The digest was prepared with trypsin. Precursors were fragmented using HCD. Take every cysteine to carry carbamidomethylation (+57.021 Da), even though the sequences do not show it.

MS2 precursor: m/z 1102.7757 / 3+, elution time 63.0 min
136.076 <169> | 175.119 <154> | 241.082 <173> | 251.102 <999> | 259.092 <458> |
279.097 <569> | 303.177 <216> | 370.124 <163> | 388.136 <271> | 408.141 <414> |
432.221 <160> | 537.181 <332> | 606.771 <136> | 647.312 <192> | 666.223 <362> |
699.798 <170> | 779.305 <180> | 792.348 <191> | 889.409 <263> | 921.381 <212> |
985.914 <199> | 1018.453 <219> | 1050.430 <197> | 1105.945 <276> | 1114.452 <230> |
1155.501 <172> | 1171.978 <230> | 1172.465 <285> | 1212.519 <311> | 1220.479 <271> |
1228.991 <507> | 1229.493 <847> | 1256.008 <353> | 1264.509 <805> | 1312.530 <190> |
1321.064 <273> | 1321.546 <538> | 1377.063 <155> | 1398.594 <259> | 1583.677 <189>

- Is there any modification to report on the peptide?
  No, nothing to report.

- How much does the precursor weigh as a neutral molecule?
  Evaluating 3 × (m/z − 1.00728) gives 3305.305 Da.

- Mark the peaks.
  175.119 (y1), 303.177 (y2), 432.221 (y3), 647.312 (y5), 889.409 (y7), 1018.453 (y8), 1155.501 (y9), 1212.519 (y10), 606.771 (y10 2+), 1398.594 (y12), 699.798 (y12 2+), 1583.677 (y14), 792.348 (y14 2+), 921.381 (y16 2+), 985.914 (y17 2+), 1050.430 (y18 2+), 1114.452 (y19 2+), 1171.978 (y20 2+), 1228.991 (y21 2+), 1264.509 (y22 2+), 1321.064 (y23 2+), 279.097 (b2), 408.141 (b3), 537.181 (b4), 666.223 (b5), 779.305 (b6), 1105.945 (y19-NH3 2+), 1220.479 (y21-NH3 2+), 1256.008 (y22-NH3 2+), 1312.530 (y23-NH3 2+), 1377.063 (y24-NH3 2+), 251.102 (a2), 241.082 (int. EE-H2O), 259.092 (int. EE), 370.124 (int. EEE-H2O), 388.136 (int. EEE), 136.076 (imm Y), 1229.493 (y21 2+ M+1)

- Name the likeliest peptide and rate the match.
  DYEEELANDQEEEEGQGEGHENQSQEQR
Estimated probability: 0.99

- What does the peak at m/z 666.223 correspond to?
  m/z 666.223 is assigned as b5, that is, the first 5 residues (DYEEE), charge 1+.

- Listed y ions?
  y1, y2, y3, y5, y7, y8, y9, y10, y12, y14, y16, y17, y18, y19, y20, y21, y22 and y23.